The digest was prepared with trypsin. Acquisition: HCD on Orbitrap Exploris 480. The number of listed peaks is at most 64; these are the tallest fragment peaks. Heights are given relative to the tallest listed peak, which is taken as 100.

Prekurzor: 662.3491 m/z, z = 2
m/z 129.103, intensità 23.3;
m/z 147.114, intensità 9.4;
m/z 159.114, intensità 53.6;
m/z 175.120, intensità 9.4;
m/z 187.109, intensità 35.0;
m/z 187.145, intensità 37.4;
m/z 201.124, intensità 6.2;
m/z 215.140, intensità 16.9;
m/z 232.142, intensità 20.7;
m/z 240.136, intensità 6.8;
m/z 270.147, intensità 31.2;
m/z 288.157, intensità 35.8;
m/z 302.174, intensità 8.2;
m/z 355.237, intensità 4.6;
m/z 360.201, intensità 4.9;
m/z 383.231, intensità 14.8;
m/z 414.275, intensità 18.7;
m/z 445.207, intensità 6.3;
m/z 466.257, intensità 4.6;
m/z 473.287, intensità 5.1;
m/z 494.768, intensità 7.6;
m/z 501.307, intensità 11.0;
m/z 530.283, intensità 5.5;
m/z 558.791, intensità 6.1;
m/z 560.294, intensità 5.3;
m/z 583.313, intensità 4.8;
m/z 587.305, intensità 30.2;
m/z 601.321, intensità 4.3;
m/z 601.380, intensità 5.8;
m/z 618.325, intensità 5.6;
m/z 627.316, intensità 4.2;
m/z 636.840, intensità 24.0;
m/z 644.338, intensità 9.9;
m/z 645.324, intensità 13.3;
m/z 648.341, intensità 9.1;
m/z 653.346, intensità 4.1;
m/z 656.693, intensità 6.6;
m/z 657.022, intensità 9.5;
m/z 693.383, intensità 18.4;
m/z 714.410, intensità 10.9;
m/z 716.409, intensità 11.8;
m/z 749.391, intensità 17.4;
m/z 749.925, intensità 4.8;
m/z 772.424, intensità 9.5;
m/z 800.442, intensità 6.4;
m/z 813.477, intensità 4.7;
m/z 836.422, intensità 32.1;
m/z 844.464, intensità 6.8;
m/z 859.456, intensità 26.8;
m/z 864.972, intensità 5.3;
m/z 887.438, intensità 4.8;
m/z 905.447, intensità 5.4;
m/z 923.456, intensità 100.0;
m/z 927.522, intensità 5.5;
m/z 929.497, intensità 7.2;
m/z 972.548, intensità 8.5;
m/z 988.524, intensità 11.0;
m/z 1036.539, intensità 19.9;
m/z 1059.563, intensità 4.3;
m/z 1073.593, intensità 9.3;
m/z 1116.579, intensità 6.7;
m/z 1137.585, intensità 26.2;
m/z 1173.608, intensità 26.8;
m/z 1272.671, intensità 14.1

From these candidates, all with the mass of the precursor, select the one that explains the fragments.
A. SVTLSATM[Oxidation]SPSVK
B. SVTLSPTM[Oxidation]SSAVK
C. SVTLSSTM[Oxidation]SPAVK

Answer C: SVTLSSTM[Oxidation]SPAVK. Matched b and y ion counts: 7 for A, 7 for B and 11 for C.

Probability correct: 99%
Peak annotations: 147.114 is y1, 414.275 is y4, 501.307 is y5, 648.341 is y6, 749.391 is y7, 836.422 is y8, 923.456 is y9, 1036.539 is y10, 1137.585 is y11, 187.109 is b2, 288.157 is b3, 129.103 is y1-H2O, 772.424 is y8-CH4SO, 859.456 is y9-CH4SO, 905.447 is y9-H2O, 972.548 is y10-CH4SO, 1073.593 is y11-CH4SO, 560.294 is y11-H2O^2, 270.147 is b3-H2O, 383.231 is b4-H2O, 159.114 is a2, 653.346 is precursor-H2O^2, 187.145 is int TL-CO, 201.124 is int VT, 215.140 is int TL, 302.174 is int TLS